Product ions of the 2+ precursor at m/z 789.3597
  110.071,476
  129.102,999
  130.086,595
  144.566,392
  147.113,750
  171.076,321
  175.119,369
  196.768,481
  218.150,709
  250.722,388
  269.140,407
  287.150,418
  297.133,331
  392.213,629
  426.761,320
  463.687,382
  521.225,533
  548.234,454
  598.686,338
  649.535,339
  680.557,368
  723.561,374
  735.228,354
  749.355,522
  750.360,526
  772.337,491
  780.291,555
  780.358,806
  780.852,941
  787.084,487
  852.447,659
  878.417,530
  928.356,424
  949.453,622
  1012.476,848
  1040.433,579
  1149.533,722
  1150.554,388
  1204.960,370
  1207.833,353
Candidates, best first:
1. QWNHC(+57.02)AFLESSAK [very strong]
Modified residues: carbamidomethylation on C5; Elemental formula: C69H100N20O21S; Backbone bonds with an ion: 6 of 12; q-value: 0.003; Neutral mass: 1576.705 Da; Stretches of unproven order: Q1-N3, A6-E9
Explained peaks: 110.071 is H immonium, 129.102 is y1-H2O, 130.086 is y1-NH3, 147.113 is y1, 218.150 is y2, 287.150 is a2, 297.133 is b2-H2O, 392.213 is y4, 463.687 is b7-H2O++, 548.234 is b4-H2O, 780.291 is b6-NH3, 780.358 is precursor-H2O++, 780.852 is precursor-NH3++, 852.447 is y8, 1012.476 is y9, 1040.433 is b8-NH3, 1149.533 is y10

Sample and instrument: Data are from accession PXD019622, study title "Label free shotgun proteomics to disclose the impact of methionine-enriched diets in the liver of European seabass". The sample is from Dicentrarchus labrax. Sample details: material: liver; time: 85 days of feeding. The protease used was trypsin. Spectrometer: Q Exactive.